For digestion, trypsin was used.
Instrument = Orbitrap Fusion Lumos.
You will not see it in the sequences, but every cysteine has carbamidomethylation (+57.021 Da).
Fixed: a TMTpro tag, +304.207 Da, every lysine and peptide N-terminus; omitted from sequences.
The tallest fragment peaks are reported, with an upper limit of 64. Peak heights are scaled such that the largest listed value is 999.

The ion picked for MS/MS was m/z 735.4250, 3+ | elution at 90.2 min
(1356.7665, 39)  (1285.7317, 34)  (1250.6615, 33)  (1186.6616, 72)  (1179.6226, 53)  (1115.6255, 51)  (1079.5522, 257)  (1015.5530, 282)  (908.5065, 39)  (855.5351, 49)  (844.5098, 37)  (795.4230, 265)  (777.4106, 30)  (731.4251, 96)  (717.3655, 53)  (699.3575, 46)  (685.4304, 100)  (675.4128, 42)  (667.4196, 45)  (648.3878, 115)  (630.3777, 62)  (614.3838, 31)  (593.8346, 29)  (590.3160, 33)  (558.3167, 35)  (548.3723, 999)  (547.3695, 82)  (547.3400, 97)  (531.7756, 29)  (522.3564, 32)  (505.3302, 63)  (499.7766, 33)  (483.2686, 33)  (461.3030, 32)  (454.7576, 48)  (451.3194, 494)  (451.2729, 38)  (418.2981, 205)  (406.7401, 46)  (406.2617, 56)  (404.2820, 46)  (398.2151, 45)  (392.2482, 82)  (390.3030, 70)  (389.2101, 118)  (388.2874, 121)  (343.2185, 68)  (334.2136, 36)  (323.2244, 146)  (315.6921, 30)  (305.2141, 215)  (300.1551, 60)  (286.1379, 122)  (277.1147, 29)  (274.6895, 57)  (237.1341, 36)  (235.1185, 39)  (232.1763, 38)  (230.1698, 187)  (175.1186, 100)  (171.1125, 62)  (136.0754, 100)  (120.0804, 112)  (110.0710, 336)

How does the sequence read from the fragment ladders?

The precursor sits at m/z 735.4250 with charge 3+, so the neutral mass is 2203.253 Da.

y series read C-terminus first; origin at water plus a proton (19.018):
y1 451.3194: +432.3016 = K(+304.21)
y2 548.3723: +97.0529 = P
y3 685.4304: +137.0581 = H
y5 855.5351: +170.1047 = tentatively A + V, or G + L/I, order unknown
Gap between the last y ion and the whole peptide (MH+): 1348.73 = residues left unassigned

b series, N-terminal end first, starting from the mass of a proton (1.007):
b1 418.2981: +417.2908 = L/I with the terminal +304.21
b2 547.3400: +129.0419 = E
b3 648.3878: +101.0478 = T
b4 795.4230: +147.0352 = M(+15.99)
b5 908.5065: +113.0835 = L/I
b(n) 1179.6226: +271.1161 = tentatively D + R, order unknown
b(n) 1250.6615: +71.0389 = A

The complement of y 855.5351 lies 99.07 from b 1250.6615: V

Combined: LETM[Oxidation]L<gap 271.1161>AV<gap 170.1047>HPK. These steps give only the mass of each gap. I and L are not distinguished.

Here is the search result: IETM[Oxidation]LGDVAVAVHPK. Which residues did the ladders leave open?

Gap 271.1161 -> GDV (271.117)
Gap 170.1047 -> AV (170.106)
Peptide mass: 2203.253 Da (calculated).

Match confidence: very high, 99%
Assigned peaks:
y2: 548.37
y1: 451.32
imm H: 110.07
b4: 795.42
tag ion: 305.21
b1: 418.30
int(LGD): 286.14
b3: 648.39
y3: 685.43
b2: 547.34
b4-CH4SO: 731.43
b9-CH4SO: 1186.66
a1: 390.30
y3^2: 343.22
int(LG): 171.11
b3-H2O: 630.38
y2^2: 274.69
b8: 1179.62
b8-CH4SO: 1115.63
y5: 855.54
y3-H2O: 667.42
int(HP): 235.12
b5: 908.51
b11-CH4SO: 1356.77
b5-CH4SO: 844.51
int(VH): 237.13
b10-CH4SO: 1285.73
b9: 1250.66
b4-H2O: 777.41